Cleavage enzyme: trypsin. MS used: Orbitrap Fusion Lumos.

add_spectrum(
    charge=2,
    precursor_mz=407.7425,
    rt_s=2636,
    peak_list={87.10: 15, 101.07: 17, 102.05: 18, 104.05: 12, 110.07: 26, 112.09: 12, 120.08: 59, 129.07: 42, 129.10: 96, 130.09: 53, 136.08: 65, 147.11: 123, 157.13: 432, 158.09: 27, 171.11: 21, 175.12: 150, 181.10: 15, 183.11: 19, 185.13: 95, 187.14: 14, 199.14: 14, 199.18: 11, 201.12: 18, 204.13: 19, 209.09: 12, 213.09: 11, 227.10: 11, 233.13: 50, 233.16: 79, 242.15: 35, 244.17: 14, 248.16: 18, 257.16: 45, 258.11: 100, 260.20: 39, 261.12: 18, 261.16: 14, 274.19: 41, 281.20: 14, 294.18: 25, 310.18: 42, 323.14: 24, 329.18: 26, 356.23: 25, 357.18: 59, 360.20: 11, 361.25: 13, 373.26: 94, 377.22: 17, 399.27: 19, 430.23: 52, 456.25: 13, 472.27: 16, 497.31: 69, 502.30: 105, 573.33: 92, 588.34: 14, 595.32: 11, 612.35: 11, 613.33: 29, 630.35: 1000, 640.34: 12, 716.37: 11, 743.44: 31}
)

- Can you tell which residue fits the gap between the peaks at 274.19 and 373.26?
  Delta = 99.07; match: valine (V) (residue mass 99.07).

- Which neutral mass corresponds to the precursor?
  A neutral mass of 813.470 Da follows from (m/z − 1.00728) × 2.

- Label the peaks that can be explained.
  int. GA-CO 101.07; E immonium 102.05; R-NH3 immonium 112.09; int. GA 129.07; a2 157.13; y1-NH3 158.09; int. LG 171.11; y1 175.12; b2 185.13; int. VV 199.14; b3 242.15; y2-NH3 257.16; int. GAE 258.11; y2 274.19; y3-NH3 356.23; int. GAEV 357.18; y3 373.26; y4 502.30; y5 573.33; y6-H2O 612.35; y6-NH3 613.33; y6 630.35; y7 743.44

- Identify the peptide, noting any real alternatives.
  ALGAEVVR [very strong]

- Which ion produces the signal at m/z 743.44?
  The peak at m/z 743.44 is assigned to y7, which represents the last 7 residues (LGAEVVR), charge 1+.

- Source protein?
  Cystathionine beta-synthase (g.19533, A0A1B6FHA0, Cuerna arida), residues 155 to 162.

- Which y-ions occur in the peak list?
  y1, y2, y3, y4, y5, y6 and y7.

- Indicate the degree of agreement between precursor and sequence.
  Calculated m/z: 407.7427; error: -0.5 ppm.